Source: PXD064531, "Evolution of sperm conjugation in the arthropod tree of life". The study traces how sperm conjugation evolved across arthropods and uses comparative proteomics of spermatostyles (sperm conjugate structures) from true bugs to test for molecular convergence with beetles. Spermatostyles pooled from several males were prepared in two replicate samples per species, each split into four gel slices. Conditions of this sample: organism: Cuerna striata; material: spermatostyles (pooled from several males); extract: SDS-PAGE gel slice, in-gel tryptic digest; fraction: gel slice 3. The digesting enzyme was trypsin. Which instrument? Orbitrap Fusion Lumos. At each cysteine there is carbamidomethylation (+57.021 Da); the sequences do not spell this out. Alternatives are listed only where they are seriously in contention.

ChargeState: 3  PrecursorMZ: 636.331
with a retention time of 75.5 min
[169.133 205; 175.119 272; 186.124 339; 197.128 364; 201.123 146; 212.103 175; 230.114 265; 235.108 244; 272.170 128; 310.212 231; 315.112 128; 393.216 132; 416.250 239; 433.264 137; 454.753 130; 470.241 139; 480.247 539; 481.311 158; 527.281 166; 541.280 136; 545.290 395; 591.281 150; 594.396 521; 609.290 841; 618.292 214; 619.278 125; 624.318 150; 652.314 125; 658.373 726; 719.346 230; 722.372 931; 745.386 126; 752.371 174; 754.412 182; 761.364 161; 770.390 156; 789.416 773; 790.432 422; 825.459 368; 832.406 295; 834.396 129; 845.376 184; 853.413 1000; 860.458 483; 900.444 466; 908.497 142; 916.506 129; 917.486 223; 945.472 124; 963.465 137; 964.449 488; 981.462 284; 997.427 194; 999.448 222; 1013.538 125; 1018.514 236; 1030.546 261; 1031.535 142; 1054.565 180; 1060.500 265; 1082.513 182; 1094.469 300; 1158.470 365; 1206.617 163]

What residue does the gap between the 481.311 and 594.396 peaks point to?
A difference of 113.085 is observed; it matches leucine or isoleucine (L/I), residue mass 113.084.

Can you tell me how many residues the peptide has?
Its length is 17 residues.

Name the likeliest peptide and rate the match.
1. VGKPVICATQMLESM(+15.99)VK	0.99

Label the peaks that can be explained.
ion	m/z
y7	853.41
y6	722.37
y5	609.29
y7-CH4SO	789.42
y6-CH4SO	658.37
y4	480.25
b6	594.40
y8-NH3	964.45
y5-CH4SO	545.29
b8	825.46
y8	981.46
y4-CH4SO	416.25
y9-CH4SO	1018.51
int. PVI	310.21
y9	1082.51
b10	1054.57
b5	481.31
y5-H2O	591.28
b9-H2O	908.50
int. PVIC	470.24
y8-H2O	963.47
int. PVICA	541.28
y3	393.22
b9-H2O 2+	454.75

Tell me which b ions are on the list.
b5, b6, b8 and b10.

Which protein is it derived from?
Pyruvate kinase (g.17756, A0A1B6F736, Cuerna arida), residues 383 to 399 (shared; other genes: 2).

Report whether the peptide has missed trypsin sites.
None.

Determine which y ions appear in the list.
y3, y4, y5, y6, y7, y8 and y9.